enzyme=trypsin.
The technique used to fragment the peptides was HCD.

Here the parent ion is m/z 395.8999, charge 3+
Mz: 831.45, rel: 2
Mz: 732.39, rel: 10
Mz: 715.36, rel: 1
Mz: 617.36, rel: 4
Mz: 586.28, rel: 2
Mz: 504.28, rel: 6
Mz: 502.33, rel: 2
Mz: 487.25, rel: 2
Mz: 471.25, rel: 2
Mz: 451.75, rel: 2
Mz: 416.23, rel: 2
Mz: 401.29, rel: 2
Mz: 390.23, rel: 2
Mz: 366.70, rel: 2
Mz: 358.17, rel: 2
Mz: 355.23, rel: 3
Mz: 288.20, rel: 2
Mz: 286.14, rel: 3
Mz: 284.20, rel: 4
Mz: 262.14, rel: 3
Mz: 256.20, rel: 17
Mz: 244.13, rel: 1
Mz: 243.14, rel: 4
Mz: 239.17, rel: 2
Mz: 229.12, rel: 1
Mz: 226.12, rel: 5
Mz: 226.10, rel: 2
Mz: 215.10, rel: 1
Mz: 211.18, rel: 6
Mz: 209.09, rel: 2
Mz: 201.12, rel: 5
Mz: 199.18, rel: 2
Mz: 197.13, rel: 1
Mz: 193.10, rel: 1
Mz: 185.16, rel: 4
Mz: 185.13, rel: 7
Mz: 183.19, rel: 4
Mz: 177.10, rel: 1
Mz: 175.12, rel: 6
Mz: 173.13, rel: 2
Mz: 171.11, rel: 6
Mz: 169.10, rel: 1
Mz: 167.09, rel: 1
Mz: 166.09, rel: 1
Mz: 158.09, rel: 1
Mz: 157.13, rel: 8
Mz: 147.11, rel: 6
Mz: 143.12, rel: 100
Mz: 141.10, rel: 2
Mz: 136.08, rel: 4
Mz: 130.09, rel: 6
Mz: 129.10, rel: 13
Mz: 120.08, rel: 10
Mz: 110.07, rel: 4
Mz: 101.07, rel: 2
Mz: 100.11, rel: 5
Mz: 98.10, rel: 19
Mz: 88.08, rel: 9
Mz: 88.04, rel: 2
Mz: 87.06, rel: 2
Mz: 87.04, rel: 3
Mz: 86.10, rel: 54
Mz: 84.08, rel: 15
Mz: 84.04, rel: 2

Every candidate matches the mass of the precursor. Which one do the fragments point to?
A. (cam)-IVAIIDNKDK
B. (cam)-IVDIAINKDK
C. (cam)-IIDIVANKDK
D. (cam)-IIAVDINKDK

D, peptide (cam)-IIAVDINKDK.

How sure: 0.90
Ion assignments: {"a1": 143.12, "imm. L/I": 86.10, "a2": 256.20, "imm. K-NH3": 84.08, "y1-H2O": 129.10, "y6": 732.39, "int. IA-CO": 157.13, "int. IA": 185.13, "b1": 171.11, "y1-NH3": 130.09, "y1": 147.11, "y4": 504.28, "int. DI-CO": 201.12, "y5": 617.36, "int. NK": 243.14, "b2": 284.20, "y2": 262.14, "int. AVD": 286.14, "b3": 355.23, "y7": 831.45, "imm. D": 88.04, "y7++": 416.23, "y3": 390.23, "imm. N": 87.06, "y4-NH3": 487.25, "y8++": 451.75, "y6++": 366.70, "int. NKD": 358.17, "int. DINK": 471.25, "int. DI": 229.12, "int. VD": 215.10, "y6-NH3": 715.36, "y2-H2O": 244.13}